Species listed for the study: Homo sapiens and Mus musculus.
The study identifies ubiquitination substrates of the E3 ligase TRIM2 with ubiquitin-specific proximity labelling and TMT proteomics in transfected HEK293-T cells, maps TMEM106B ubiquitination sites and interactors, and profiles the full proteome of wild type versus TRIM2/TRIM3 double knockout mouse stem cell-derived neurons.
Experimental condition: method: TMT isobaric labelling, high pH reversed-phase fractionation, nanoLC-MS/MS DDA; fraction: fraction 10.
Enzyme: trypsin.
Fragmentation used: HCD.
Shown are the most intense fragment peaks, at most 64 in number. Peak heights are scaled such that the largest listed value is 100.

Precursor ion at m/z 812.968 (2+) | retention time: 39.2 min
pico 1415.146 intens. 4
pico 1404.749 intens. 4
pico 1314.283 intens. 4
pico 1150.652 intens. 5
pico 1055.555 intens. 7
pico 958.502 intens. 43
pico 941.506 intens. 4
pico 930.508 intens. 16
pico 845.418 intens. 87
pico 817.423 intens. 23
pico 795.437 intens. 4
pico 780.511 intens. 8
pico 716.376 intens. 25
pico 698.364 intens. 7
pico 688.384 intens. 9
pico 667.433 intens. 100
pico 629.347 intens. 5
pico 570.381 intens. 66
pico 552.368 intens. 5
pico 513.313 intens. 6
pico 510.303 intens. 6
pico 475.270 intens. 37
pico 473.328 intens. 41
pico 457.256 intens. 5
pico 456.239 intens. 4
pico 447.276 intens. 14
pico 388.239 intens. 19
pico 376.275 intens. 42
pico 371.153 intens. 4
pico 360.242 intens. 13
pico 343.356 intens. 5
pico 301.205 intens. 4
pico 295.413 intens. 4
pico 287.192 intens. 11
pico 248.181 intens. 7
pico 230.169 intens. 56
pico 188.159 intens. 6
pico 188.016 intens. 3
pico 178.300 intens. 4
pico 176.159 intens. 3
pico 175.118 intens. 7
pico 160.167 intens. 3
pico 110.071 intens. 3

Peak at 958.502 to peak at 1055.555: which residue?
Spacing 97.053 -> proline (P), residue mass 97.053.

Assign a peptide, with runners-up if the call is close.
{"(tmt)-GTSPGSELPPPK(tmt)": "99%"}

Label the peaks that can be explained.
- y4, 667.43
- b7, 845.42
- y3, 570.38
- tag ion, 230.17
- b8, 958.50
- y1, 376.28
- y2, 473.33
- b3, 475.27
- b6, 716.38
- a7, 817.42
- b2, 388.24
- a8, 930.51
- a3, 447.28
- a2, 360.24
- b1, 287.19
- a6, 688.38
- y5, 780.51
- b9, 1055.56
- b6-H2O, 698.36
- b3-H2O, 457.26
- b5, 629.35
- y3-H2O, 552.37
- int PGSE, 371.15

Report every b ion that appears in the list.
b1, b2, b3, b5, b6, b7, b8 and b9.

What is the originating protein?
Protein PRRC2A (Prrc2a, Q7TSC1, Mus musculus), residues 376 to 387.

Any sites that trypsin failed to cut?
Missed cleavages: none.